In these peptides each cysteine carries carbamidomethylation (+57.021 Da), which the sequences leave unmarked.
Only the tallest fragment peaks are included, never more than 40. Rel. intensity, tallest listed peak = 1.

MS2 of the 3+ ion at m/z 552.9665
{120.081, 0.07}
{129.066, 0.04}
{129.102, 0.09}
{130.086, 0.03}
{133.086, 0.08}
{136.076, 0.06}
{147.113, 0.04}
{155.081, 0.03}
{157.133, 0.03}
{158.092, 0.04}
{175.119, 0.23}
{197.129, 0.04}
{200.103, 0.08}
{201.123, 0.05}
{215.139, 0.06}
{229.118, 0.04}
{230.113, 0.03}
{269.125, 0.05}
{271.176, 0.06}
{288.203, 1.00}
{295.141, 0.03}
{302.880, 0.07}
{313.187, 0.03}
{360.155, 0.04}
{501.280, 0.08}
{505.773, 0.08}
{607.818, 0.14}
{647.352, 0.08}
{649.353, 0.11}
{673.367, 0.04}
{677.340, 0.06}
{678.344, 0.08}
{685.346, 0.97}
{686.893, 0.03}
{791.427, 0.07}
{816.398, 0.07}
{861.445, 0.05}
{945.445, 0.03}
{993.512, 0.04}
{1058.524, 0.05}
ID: (+26)-ERLEAQTRPFDIR (less likely, 35%)
Neutral mass: 1655.878 Da
Fragment annotation: 175.119 [y(1) +R], 288.203 [y(2) +I], 647.352 [y(5) +PFD], 673.367 [y(11)²⁺], 501.280 [y(12)³⁺ +R], 505.773 [b(8)²⁺], 685.346 [b(11)²⁺ +PFD], 158.092 [y(1)-NH3], 271.176 [y(2)-NH3], 607.818 [y(10)-H2O²⁺], 295.141 [b(2)-NH3], 993.512 [b(8)-NH3], 200.103 [AQ internal], 201.123 [DI-CO internal], 229.118 [DI internal], 230.113 [QT internal], 360.155 [PFD internal], 120.081 [imm F]

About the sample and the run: The sample analysed here came from Mus musculus. Sample conditions: treatment: IgG control pull-down. Cleavage enzyme: trypsin. Instrument: Q Exactive (fragmentation by HCD).